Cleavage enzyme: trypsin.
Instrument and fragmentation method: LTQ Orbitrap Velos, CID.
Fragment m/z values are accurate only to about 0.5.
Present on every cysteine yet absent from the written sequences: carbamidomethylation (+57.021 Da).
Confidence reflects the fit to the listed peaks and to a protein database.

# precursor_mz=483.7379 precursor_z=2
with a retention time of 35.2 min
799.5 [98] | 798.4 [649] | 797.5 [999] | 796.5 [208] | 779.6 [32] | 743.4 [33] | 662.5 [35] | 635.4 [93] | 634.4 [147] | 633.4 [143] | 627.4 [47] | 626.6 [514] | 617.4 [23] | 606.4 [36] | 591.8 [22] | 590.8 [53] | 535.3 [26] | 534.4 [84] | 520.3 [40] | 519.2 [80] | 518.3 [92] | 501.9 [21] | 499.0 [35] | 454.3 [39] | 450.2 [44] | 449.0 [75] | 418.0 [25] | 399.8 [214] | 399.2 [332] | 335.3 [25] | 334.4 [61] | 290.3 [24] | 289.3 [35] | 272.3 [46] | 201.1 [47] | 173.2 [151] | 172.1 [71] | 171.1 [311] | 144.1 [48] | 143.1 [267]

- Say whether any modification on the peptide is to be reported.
  No modifications to list.

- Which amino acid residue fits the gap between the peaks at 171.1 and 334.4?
  Subtraction gives 163.3, which matches the residue mass of tyrosine (Y) (163.1).

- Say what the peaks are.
  y4 518.3, y5 +D 633.4, y6 +Y 796.5, y6^2 399.2, b2 +AV 171.1, b3 +Y 334.4, b6 +DGQ 634.4, b6-17 617.4, a2 143.1, a6 606.4

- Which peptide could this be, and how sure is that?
  AVYDGQWK
Confidence: confident, 98%